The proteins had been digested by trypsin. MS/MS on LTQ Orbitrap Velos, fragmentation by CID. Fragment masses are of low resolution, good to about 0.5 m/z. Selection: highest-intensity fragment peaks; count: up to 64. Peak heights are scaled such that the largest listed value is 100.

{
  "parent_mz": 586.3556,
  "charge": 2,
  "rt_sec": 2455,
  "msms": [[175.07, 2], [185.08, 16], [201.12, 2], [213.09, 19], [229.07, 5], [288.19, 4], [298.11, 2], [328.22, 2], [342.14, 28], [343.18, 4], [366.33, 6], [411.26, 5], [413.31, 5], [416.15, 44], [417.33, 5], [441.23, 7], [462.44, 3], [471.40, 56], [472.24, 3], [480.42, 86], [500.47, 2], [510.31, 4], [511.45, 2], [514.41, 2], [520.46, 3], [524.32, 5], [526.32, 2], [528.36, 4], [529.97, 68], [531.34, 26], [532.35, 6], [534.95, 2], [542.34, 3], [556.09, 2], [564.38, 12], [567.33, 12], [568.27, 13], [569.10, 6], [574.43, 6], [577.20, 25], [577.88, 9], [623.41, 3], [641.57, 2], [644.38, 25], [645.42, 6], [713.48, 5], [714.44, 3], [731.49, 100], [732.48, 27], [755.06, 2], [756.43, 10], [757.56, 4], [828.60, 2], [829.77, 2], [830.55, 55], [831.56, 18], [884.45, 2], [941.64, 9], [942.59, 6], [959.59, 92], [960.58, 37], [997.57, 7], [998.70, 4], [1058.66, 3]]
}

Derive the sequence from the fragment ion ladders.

The 2+ precursor ion, m/z 586.3556, has neutral mass 1170.697 Da.

y ions in order from the C-terminus, measured from water plus a proton (19.018):
y1 175.07: +156.05 = R
y2 288.19: +113.12 = L/I
y3 416.15: +127.96 = K/Q
y4 531.34: +115.19 = D
y5 644.38: +113.04 = L/I
y6 731.49: +87.11 = S
y7 830.55: +99.06 = V
y8 959.59: +129.04 = E
y9 1058.66: +99.07 = V
Mass difference, last y ion to MH+: 113.04 = L/I

The b ladder begins at 1.007 (a proton) and is read from the N-terminus:
b2 213.09: +212.08 = possibly D + P, or L/I + V (order not shown)
b3 342.14: +129.05 = E
b4 441.23: +99.09 = V
b5 528.36: +87.13 = S
b7 756.43: +228.07 = possibly D + L/I, or E + V, or M + P, or N + N (order not shown)
b8 884.45: +128.02 = K/Q
b9 997.57: +113.12 = L/I
Remaining mass between the last b ion and MH+ - H2O: 156.12 = R

The matched peptide reads IVEVSLDKLR and has a calculated mass of 1170.697 Da. Note that the steps do not separate L from I or K from Q.

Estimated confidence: secure
Labelled peaks:
y1: 175.07
a2: 185.08
b2: 213.09
y2: 288.19
b3: 342.14
y6^2+: 366.33
a4: 413.31
y3: 416.15
y3 M+1: 417.33
b4: 441.23
y8-H2O^2+: 471.40
y8^2+: 480.42
b5-H2O: 510.31
b5: 528.36
y9^2+: 529.97
y4: 531.34
y4 M+1: 532.35
precursor-H2O^2+: 577.20
b6-H2O: 623.41
y5: 644.38
y5 M+1: 645.42
y6-H2O: 713.48
y6: 731.49
y6 M+1: 732.48
b7: 756.43
b7 M+1: 757.56
y7: 830.55
y7 M+1: 831.56
b8: 884.45
y8: 959.59
y8 M+1: 960.58
b9: 997.57
b9 M+1: 998.70
y9: 1058.66